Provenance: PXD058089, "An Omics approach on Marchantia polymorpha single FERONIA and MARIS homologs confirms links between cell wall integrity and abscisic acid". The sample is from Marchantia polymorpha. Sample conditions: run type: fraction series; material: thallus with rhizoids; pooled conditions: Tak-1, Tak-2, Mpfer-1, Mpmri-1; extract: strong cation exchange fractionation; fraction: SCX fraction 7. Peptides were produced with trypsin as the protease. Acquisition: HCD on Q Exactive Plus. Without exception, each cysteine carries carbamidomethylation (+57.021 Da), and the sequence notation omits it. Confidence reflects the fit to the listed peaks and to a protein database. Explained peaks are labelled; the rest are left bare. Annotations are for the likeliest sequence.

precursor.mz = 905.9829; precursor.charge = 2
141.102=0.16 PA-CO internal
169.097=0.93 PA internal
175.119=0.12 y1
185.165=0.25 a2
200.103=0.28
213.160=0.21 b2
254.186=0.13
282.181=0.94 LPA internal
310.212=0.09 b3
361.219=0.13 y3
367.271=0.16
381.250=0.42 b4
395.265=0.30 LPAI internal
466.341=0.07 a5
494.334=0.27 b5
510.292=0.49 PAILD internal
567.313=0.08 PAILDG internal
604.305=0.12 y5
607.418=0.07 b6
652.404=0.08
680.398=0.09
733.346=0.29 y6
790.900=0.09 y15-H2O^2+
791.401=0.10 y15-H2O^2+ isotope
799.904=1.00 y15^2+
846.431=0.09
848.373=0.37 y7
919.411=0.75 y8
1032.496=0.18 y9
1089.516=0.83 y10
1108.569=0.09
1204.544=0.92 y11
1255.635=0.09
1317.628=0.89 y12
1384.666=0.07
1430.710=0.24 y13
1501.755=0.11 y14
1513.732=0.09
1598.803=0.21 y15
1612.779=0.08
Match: VLPAILDGLADENESVR (0.99)
Formula: C78H131N21O28 | Monoisotopic mass: 1809.9472 Da | Intensity explained: 90% | Cleavages seen: 13 of 16 | Order not fixed by the main ion series: V1-L2, N13-E14, S15-V16
Probably co-isolated: AQVEEFYVITWDSPK (2+, m/z 906.45): b2 200.103, y7 846.431, y9 1108.569, y10 1255.635, y13 1612.779